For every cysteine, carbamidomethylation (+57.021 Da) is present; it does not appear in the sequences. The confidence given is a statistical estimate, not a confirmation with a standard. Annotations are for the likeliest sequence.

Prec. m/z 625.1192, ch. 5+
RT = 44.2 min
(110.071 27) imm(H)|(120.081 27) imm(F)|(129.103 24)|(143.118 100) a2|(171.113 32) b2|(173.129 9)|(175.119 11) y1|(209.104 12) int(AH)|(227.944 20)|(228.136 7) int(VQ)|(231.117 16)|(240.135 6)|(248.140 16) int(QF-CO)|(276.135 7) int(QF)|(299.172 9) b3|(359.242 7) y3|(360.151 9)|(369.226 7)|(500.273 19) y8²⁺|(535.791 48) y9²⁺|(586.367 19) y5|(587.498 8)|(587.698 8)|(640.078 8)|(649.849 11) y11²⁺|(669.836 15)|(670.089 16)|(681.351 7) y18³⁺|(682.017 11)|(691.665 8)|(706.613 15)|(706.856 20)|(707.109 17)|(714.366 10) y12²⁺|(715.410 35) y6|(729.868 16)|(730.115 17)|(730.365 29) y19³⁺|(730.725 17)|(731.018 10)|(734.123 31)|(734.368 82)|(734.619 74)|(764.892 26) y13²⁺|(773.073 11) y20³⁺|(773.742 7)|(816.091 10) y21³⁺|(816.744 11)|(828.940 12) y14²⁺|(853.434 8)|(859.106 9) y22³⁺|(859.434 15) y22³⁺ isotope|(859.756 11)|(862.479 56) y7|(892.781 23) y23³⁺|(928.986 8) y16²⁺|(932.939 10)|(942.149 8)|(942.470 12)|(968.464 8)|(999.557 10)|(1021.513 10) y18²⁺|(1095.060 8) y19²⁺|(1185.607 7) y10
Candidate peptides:
1) AVQFTEEKFGQAEKTELDAHFENLLAR: 0.99
Modifications: none
Theoretical neutral mass: 3120.5516 Da
Mass error: +2.6 ppm
Share of listed intensity explained: 53%
Bonds covered: 21 of 26
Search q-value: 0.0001
Source protein: Endophilin-B2 (Sh3glb2, Q8R3V5)

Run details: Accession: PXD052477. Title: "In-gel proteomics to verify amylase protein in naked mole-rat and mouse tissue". Species in the dataset: Mus musculus and Heterocephalus glaber. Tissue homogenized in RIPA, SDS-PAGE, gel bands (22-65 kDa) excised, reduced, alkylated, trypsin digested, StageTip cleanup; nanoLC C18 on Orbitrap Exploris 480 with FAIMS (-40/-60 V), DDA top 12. Experimental condition: extract: in-gel tryptic digest. The proteins underwent trypsin digestion. These are HCD spectra acquired on Orbitrap Exploris 480.